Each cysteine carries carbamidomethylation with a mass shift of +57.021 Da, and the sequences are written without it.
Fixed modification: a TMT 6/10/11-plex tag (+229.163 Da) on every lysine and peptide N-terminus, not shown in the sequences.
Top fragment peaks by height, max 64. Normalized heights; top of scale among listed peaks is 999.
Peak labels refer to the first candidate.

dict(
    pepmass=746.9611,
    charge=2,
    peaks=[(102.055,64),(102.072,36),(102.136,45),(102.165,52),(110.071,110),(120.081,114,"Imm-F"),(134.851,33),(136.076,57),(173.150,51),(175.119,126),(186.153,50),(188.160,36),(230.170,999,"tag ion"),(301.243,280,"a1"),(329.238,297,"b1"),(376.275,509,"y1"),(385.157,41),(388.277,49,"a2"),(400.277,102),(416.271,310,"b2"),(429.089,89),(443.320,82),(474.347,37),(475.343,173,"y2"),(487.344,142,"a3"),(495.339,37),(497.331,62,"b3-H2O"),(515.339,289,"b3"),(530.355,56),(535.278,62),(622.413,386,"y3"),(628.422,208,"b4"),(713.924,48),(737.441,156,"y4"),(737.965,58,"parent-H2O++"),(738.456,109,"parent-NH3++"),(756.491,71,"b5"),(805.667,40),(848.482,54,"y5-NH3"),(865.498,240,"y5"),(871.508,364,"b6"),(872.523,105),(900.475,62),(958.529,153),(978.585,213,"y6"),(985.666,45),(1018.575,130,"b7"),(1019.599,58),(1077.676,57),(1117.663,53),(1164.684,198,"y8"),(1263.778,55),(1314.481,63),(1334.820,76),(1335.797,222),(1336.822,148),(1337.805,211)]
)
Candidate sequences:
  VSVIQDFVK 99%
Mods: only the fixed ones
Elemental formula: C64[13C]8H119N13[15N]2O18
Calculated mass: 1491.9067 Da
Precursor error: +0.7 ppm
Share of listed intensity explained: 68%
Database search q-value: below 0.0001
Protein: CGG triplet repeat binding protein 1 (Cggbp1, D4ADB4)
Residues whose order the peaks leave open: none

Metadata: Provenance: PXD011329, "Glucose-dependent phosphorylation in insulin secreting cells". Species of origin: Rattus norvegicus. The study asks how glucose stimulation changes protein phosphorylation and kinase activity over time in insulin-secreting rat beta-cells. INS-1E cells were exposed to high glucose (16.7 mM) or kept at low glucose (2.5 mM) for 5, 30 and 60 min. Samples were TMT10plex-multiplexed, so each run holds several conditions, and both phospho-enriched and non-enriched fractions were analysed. Experimental condition: strain: INS-1E; material: cell lysate; medium: Krebs-Ringer bicarbonate HEPES buffer; multiplexed conditions: high glucose 16.7 mM and low glucose 2.5 mM at 5, 30 and 60 min. Protease used: trypsin. The peptides were measured on LTQ Orbitrap Elite.